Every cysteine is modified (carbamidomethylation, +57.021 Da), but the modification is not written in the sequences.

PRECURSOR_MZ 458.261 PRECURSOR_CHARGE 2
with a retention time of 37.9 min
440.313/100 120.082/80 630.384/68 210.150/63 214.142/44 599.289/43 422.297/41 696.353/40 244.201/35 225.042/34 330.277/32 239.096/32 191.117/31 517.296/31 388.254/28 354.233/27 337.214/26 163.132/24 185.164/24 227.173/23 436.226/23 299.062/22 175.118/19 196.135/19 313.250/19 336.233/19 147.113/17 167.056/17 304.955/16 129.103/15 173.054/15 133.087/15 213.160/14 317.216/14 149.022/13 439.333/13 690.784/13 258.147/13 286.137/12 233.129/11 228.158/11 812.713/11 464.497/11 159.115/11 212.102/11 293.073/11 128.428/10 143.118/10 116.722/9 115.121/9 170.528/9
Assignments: 630.384 is y6, 517.296 is y5, 388.254 is y4, 147.113 is y1, 129.103 is y1-H2O, 173.054 is b2, 317.216 is y3, 258.147 is a3, 286.137 is b3
Peptide matches: {"DGLLEAGLK": "99%"}
Modified residues: none
Formula: C40H70N10O14
Explained intensity: 17%
Bonds covered: 6 of 8
Source protein: DNA gyrase subunit B (gyrB, P9WG45)
Position in protein: 588-596
Neutral mass: 914.507 Da
Stretches of unproven order: D1-G2, G7-L8

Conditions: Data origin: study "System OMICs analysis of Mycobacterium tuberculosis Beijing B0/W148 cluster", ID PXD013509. The sample under study is from Mycobacterium tuberculosis. The sample: material: cells; medium: Middlebrook 7H9 with OADC; extract: whole-cell lysate, in-gel trypsin digest. Cleavage enzyme: trypsin. Data acquired on Q Exactive.